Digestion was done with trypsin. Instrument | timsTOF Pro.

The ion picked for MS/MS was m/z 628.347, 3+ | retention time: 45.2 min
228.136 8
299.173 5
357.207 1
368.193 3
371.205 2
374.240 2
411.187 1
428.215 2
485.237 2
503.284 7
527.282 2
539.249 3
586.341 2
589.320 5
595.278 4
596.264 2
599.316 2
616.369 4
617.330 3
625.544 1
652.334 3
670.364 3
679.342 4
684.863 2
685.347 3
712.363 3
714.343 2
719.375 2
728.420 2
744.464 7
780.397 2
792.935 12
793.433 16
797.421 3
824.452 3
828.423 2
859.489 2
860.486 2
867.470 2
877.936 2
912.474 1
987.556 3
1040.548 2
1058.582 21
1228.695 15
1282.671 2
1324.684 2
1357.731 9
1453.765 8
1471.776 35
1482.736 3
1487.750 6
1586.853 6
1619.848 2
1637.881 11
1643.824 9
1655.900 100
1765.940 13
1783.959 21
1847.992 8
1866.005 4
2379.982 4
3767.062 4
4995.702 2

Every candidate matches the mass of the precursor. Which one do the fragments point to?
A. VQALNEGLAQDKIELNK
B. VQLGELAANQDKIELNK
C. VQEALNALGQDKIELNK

(A)

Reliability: very high
What each peak is: b(2) at 228.136, b(3) at 299.173, y(3) at 374.240, int. ALNE at 428.215, y(4) at 503.284, y(10)++ at 586.341, y(5) at 616.369, y(12)-H2O++ at 670.364, b(7) at 712.363, y(6) at 744.464, y(14)++ at 792.935, y(14)++ iso1 at 793.433, y(7) at 859.489, y(7) iso1 at 860.486, y(8) at 987.556, y(9) at 1058.582, y(11) at 1228.695, y(12) at 1357.731, y(13)-H2O at 1453.765, y(13) at 1471.776, y(15)-H2O at 1637.881, y(15) at 1655.900, y(16)-H2O at 1765.940, y(16) at 1783.959